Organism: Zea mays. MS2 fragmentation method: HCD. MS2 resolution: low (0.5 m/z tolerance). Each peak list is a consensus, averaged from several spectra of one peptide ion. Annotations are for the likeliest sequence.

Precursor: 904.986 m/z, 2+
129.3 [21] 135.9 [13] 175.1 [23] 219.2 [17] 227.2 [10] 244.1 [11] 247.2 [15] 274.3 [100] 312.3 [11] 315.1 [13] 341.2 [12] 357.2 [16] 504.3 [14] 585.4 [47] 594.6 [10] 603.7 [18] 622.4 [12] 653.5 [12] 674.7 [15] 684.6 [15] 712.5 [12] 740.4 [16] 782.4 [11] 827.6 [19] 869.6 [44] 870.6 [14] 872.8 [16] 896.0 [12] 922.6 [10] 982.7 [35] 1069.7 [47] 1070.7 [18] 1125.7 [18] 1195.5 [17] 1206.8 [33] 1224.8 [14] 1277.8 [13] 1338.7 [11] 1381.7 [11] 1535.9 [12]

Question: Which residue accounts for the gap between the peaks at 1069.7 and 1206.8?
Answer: It works out to 137.1, which fits histidine (H) (residue mass 137.1).

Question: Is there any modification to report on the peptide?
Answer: Negative.

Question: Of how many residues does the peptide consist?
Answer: Residue count: 17.

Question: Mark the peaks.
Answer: 175.1 is y(1), 274.3 is y(2), 684.6 is y(6), 869.6 is y(8), 982.7 is y(9), 1069.7 is y(10), 1206.8 is y(11), 1277.8 is y(12), 247.2 is b(2), 740.4 is b(7), 827.6 is b(8), 1125.7 is b(11), 1224.8 is b(12), 1535.9 is b(15), 922.6 is b(9)-H2O, 219.2 is a(2), 504.3 is a(5), 712.5 is a(7), 585.4 is y(5) or b(6)-H2O, 896.0 is precursor-H2O²⁺, 870.6 is y(8) iso1, 1070.7 is y(10) iso1

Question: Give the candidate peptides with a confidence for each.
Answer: VFVDAAHSIGQVPVDVR
Est. probability: 0.99

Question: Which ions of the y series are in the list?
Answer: y1, y2, y6, y8, y9, y10, y11 and y12.

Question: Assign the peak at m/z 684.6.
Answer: The peak at m/z 684.6 is y(6): the last 6 residues (VPVDVR), charge 1+.

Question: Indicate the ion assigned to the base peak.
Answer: What appears at m/z 274.3 is y(2), namely the last 2 residues (VR), charge 1+.